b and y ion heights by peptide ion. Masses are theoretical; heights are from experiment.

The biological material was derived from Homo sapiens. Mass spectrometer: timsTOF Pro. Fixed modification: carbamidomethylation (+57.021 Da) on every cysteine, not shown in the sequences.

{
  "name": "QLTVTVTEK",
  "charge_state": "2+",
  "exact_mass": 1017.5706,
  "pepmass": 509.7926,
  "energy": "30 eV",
  "mz": [276.155,343.198,377.203,476.271,543.314,577.319,676.388,743.430,777.435,872.472,890.519],
  "abundance": [38,30,86,77,26,49,100,12,96,26,63],
  "label": ["y2","b3","y3","y4","b5","y5","y6","b7","y7","b8","y8"]
}

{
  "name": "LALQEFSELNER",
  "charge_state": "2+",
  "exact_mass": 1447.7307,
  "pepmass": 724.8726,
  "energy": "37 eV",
  "mz": [531.289,660.331,747.363,789.414,894.432,918.457,1023.474,1151.533,1264.617],
  "abundance": [61,59,100,34,73,28,48,9,41],
  "label": ["y4","y5","y6","b7","y7","b8","y8","y9","y10"]
}

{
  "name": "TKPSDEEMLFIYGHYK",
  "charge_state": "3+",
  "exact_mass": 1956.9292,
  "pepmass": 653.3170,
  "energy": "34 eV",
  "mz": [230.150,310.176,329.656,390.706,414.235,447.235,459.697,464.240,504.257,516.239,520.782,529.262,586.302,646.316,650.823,658.304,667.320,715.345,756.358,772.858,780.404,787.347,816.374,864.901,918.387,927.472,928.948,1031.471,1040.556,1171.597,1178.540,1291.624,1300.639,1429.682,1544.709,1631.741],
  "abundance": [8,34,10,10,9,29,10,8,46,9,10,7,8,11,10,9,100,9,11,6,26,33,13,70,47,65,23,43,23,9,19,6,5,10,1,6],
  "label": ["b2","y2","b6 2+","y6 2+","b4","y3","b8 2+","y7 2+","y4","b9 2+","y8 2+","b5","y9 2+","b11 2+","y10 2+","b6","y5","y11 2+","b13 2+","y12 2+","y6","b7","y13 2+","y14 2+","b8","y7","y15 2+","b9","y8","y9","b10","b11","y10","y11","y12","y13"]
}

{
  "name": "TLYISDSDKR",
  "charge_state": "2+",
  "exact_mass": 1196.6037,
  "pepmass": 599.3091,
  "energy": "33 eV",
  "mz": [303.214,378.202,505.273,620.300,707.332,820.416,895.404,983.479],
  "abundance": [90,66,47,67,87,100,54,60],
  "label": ["y2","b3","y4","y5","y6","y7","b8","y8"]
}

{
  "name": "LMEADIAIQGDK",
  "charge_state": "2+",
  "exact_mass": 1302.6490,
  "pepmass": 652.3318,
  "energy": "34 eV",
  "mz": [447.220,560.304,631.341,673.323,744.425,859.452,930.489,1059.532,1157.551,1190.572],
  "abundance": [56,51,91,50,81,100,100,45,61,31],
  "label": ["y4","y5","y6","b6","y7","y8","y9","y10","b11","y11"]
}

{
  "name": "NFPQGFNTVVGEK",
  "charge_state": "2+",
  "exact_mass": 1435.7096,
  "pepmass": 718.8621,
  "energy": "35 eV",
  "mz": [432.245,544.251,632.361,893.473,950.494,1078.553,1175.605],
  "abundance": [100,78,59,26,24,87,89],
  "label": ["y4","b5","y6","y8","y9","y10","y11"]
}

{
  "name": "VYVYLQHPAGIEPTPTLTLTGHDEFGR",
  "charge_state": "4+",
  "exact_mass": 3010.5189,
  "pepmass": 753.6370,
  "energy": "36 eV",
  "mz": [379.209,409.183,508.251,516.249,623.278,623.315,638.355,722.365,772.889,817.359,821.415,885.936,903.472,918.406,1031.490,1055.034,1132.538,1245.622,1346.670],
  "abundance": [52,51,19,42,29,79,52,38,49,18,98,58,67,100,81,68,43,49,5],
  "label": ["y3","y7 2+","y4","y9 2+","y5","y11 2+","b5","y13 2+","y14 2+","y7","y15 2+","y16 2+","b7","y8","y9","y20 2+","y10","y11","y12"]
}

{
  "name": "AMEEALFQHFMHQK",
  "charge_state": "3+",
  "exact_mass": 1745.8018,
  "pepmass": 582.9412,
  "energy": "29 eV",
  "mz": [332.127,414.203,543.271,551.766,643.827,690.339,708.348,772.869,838.390,955.457,1102.525,1286.646],
  "abundance": [100,64,69,80,91,89,97,84,52,85,50,33],
  "label": ["b3","y6 2+","y4","y8 2+","y10 2+","y5","y11 2+","y12 2+","y13 2+","y7","y8","y10"]
}

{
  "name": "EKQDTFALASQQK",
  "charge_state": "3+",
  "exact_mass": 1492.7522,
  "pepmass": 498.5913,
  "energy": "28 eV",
  "mz": [337.695,386.203,490.262,501.230,561.299,602.278,674.383,745.420,820.384,892.489,933.468],
  "abundance": [72,58,53,35,84,70,93,100,39,13,44],
  "label": ["y6 2+","b3","y4","b4","y5","b5","y6","y7","b7","y8","b8"]
}

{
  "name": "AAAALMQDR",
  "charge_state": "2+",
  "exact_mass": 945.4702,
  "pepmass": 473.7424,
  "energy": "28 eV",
  "mz": [418.204,549.245,662.329,733.366,804.403,875.440],
  "abundance": [90,88,65,74,100,75],
  "label": ["y3","y4","y5","y6","y7","y8"]
}